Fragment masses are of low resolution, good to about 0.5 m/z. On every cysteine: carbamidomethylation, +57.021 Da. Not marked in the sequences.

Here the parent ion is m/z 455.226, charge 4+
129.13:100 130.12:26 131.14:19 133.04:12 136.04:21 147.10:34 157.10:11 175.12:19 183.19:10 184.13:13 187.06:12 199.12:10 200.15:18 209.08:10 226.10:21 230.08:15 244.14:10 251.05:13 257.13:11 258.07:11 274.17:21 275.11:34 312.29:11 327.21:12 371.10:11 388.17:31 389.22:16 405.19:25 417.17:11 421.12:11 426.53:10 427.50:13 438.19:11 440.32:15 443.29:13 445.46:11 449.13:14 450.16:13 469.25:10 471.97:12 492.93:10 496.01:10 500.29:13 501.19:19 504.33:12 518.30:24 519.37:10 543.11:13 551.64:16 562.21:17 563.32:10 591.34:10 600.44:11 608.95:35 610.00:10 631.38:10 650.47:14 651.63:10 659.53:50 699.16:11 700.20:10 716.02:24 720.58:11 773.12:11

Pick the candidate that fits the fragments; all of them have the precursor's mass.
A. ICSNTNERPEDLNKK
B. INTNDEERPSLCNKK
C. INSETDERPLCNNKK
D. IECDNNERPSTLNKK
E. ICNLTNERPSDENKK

Candidate E: ICNLTNERPSDENKK.

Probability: 99%
Matched peaks:
| m/z | ion |
|---|---|
| 129.13 | y1-H2O |
| 147.10 | y1 |
| 257.13 | y2-H2O |
| 274.17 | b2 |
| 275.11 | y2 |
| 371.10 | b3-NH3 |
| 388.17 | b3 |
| 389.22 | y3 |
| 500.29 | y4-H2O |
| 501.19 | b4 or b8(2+) |
| 518.30 | y4 |
| 519.37 | y4 isotope |
| 608.95 | y10(2+) |
| 659.53 | y11(2+) |
| 716.02 | y12(2+) |
| 773.12 | y13(2+) |